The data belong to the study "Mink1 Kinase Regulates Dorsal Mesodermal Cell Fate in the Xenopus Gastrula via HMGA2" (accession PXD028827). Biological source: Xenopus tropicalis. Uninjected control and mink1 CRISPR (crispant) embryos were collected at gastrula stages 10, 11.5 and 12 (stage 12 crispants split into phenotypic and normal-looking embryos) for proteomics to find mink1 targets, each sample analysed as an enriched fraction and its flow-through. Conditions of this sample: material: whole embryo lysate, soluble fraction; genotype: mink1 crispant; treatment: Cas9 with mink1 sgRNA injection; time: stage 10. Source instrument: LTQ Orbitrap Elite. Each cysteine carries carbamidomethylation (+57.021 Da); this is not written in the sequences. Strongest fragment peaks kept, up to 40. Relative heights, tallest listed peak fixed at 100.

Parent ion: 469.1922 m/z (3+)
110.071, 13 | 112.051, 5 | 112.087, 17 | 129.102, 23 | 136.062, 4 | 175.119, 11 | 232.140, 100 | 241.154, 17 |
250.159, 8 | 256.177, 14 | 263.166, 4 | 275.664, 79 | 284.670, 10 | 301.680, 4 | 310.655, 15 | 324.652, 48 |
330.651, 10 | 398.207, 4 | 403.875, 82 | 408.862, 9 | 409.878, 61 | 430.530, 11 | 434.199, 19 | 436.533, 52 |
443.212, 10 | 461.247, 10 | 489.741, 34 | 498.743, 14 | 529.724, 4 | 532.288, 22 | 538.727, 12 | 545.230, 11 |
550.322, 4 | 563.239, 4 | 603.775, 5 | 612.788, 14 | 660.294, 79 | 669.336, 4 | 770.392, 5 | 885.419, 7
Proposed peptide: RVS(ph)RS(ph)PESDGR
Match confidence: near certain, 99%
Other possibilities: none close
Theoretical neutral mass: 1404.5548 Da; Mass error: -0.0 ppm; Intensity explained: 48%; Bonds covered: 6 of 10; Observed mass: 1404.555 Da
What each peak is: 112.087 -> imm(R-NH3), 175.119 -> y1, 232.140 -> y2, 241.154 -> b4-H3PO4(2+), 256.177 -> b2, 324.652 -> b5-H3PO4(2+), 330.651 -> y6(2+), 434.199 -> y4, 436.533 -> precursor-H3PO4(3+), 443.212 -> y8-H3PO4(2+), 538.727 -> b9-H3PO4(2+), 545.230 -> y5-H2O, 563.239 -> y5, 660.294 -> y6, 885.419 -> y8-H3PO4